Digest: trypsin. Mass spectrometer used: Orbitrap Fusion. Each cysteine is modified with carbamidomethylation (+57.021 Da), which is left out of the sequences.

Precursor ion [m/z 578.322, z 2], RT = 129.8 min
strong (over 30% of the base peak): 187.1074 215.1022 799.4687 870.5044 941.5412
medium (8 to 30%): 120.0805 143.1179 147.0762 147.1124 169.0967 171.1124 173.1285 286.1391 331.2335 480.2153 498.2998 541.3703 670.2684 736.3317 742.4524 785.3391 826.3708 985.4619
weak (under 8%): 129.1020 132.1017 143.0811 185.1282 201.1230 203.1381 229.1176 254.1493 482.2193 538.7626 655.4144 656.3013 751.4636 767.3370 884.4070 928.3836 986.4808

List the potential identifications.
N(+0.98)VAAGSNPIALK
Match probability: 95%

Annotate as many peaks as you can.
y8 = 799.4687 | y10 = 941.5412 | y9 = 870.5044 | a2 = 187.1074 | b2 = 215.1022 | y5 = 541.3703 | y3 = 331.2335 | b3 = 286.1391 | int VA-28 = 143.1179 | y7 = 742.4524 | int VA = 171.1124 | y1 = 147.1124 | y1-18 = 129.1020 | y6 = 655.4144 | int IA = 185.1282 | int AA = 143.0811

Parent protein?
Chaperonin GroEL (groL, A0A857A8R9), residues 105 to 116; number of other genes with the same peptide: 2.

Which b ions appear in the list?
b2 and b3.

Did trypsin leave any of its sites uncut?
The peptide contains none.

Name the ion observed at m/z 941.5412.
m/z 941.5412 is due to y10, that is, the last 10 residues (AAGSNPIALK), charge 1+.